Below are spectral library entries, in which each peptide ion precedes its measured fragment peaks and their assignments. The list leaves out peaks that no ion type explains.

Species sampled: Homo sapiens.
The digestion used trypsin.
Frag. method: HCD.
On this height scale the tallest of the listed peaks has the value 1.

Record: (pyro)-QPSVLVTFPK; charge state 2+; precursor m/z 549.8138
952.523(0.169) b9, 890.536(0.201) y8, 704.437(1.000) y6, 591.352(0.583) y5, 508.279(0.187) b5, 492.283(0.402) y4, 395.192(0.520) b4, 391.234(0.274) y3,
377.182(0.185) b4-H2O, 367.198(0.503) a4, 296.126(0.165) b3, 244.165(0.918) y2, 226.154(0.160) y2-H2O, 209.092(0.319) b2, 201.123(0.198) internal VT, 187.108(0.101) internal SV,
181.097(0.267) a2, 173.129(0.490) internal VT-CO, 159.113(0.599) internal SV-CO, 147.113(0.348) y1
Confidence: 0.99

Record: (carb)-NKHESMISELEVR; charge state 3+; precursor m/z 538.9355
845.472(0.127) y7, 770.321(0.093) b6, 753.296(0.063) b6-NH3, 732.388(1.000) y6, 714.376(0.068) y6-H2O, 645.356(0.245) y5, 639.285(0.049) b5, 627.347(0.072) y5-H2O,
622.259(0.039) b5-NH3, 552.256(0.036) b4, 516.314(0.461) y4, 459.206(0.037) internal SELE, 403.229(0.204) y3, 330.163(0.043) internal ISE, 274.187(0.461) y2, 267.109(0.054) internal HE,
257.160(0.074) y2-NH3, 243.132(0.048) internal EL, 239.114(0.049) internal HE-CO, 217.082(0.129) internal ES, 201.123(0.038) internal IS, 199.071(0.037) internal ES-H2O, 189.087(0.108) internal ES-CO, 175.119(0.271) y1,
158.092(0.071) y1-NH3
Confidence: 0.98